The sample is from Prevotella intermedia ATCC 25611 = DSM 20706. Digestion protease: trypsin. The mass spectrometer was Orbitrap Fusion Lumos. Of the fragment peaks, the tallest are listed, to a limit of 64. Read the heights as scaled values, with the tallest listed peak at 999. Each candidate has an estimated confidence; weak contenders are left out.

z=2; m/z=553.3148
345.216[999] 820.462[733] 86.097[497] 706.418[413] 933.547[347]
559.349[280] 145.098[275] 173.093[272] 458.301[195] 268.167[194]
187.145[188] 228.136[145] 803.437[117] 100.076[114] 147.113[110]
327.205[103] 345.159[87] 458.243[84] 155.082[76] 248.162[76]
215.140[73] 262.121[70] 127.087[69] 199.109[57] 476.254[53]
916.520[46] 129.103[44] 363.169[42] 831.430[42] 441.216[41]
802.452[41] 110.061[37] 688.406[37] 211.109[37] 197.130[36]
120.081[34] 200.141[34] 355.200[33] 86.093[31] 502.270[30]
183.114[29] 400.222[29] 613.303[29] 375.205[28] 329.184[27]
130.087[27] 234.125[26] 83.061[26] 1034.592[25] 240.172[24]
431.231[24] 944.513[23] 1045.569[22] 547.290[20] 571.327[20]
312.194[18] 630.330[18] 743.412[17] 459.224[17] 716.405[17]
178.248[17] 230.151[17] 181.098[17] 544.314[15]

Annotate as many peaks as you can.
imm(L/I) = 86.097 | imm(F) = 120.081 | y1-H2O = 129.103 | y1-NH3 = 130.087 | a2 = 145.098 | y1 = 147.113 | b2-H2O = 155.082 | b2 = 173.093 | PT-H2O internal = 181.098 | TL-CO internal = 187.145 | TL-H2O internal = 197.130 | PT internal = 199.109 | LN-CO internal = 200.141 | TL internal = 215.140 | LN internal = 228.136 | y2-H2O = 230.151 | NF-CO internal = 234.125 | y2 = 248.162 | NF internal = 262.121 | b3-H2O = 268.167 | TLP internal = 312.194 | y3-H2O = 327.205 | TLN internal = 329.184 | NFT-H2O internal = 345.159 | y3 = 345.216 | NFT internal = 363.169 | LNF internal = 375.205 | b4 = 400.222 | y4 = 458.301 | TLNF internal = 476.254 | p-H2O++ = 544.314 | b5 = 547.290 | y5 = 559.349 | b6-H2O = 630.330 | y6-H2O = 688.406 | y6 = 706.418 | b7-H2O = 743.412 | y7-H2O = 802.452 | y7-NH3 = 803.437 | y7 = 820.462 | y8-NH3 = 916.520 | y8 = 933.547 | y9 = 1034.592

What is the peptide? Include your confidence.
ATLNFTLPTK, probability 0.99

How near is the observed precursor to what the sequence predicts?
Against the calculated m/z of 553.3162, the error is -2.6 ppm.